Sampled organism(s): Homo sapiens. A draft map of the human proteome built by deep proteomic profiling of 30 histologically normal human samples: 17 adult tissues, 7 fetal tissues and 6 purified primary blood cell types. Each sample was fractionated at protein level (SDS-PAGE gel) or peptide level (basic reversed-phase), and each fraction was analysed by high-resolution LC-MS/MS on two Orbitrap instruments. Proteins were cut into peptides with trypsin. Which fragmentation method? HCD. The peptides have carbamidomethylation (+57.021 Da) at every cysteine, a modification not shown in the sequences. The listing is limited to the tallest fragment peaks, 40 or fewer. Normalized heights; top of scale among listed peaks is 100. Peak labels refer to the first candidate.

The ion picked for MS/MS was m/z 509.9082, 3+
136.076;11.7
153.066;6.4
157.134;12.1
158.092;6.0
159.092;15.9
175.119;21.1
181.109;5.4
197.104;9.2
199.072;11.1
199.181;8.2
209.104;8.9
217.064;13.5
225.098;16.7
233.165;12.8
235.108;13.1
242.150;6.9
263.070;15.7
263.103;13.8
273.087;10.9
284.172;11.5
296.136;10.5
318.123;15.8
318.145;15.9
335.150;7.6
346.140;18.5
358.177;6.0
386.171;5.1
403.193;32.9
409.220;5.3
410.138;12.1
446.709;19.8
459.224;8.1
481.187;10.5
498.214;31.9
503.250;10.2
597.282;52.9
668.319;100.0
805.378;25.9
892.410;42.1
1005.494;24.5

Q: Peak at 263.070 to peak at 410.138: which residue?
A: gap=147.068; residue=phenylalanine (F); residue mass=147.068

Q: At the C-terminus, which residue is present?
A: R, that is, arginine.

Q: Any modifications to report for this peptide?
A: Yes, modified as follows: oxidation on M1.

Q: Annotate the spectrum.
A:
175.119: y1
335.150: y2
498.214: y3
597.282: y4
668.319: y5
805.378: y6
403.193: y6 2+
892.410: y7
446.709: y7 2+
1005.494: y8
503.250: y8 2+
263.070: b2
410.138: b3
158.092: y1-NH3
318.123: y2-NH3
481.187: y3-NH3
199.072: b2-CH4SO
346.140: b3-CH4SO
459.224: b4-CH4SO
181.109: internal HA-CO
197.104: internal SH-CO
209.104: internal HA
225.098: internal SH
235.108: internal DF-CO
263.103: internal DF
296.136: internal SHA
409.220: internal LSHA
136.076: Y immonium

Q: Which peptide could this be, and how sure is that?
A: M(ox)DFILSHAVYCR - 99%

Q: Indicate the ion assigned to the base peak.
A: The annotation at m/z 668.319 is y5, which stands for the last 5 residues (AVYCR), charge 1+.

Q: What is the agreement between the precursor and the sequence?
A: The calculated value is m/z 509.9076, and the resulting error is +1.2 ppm.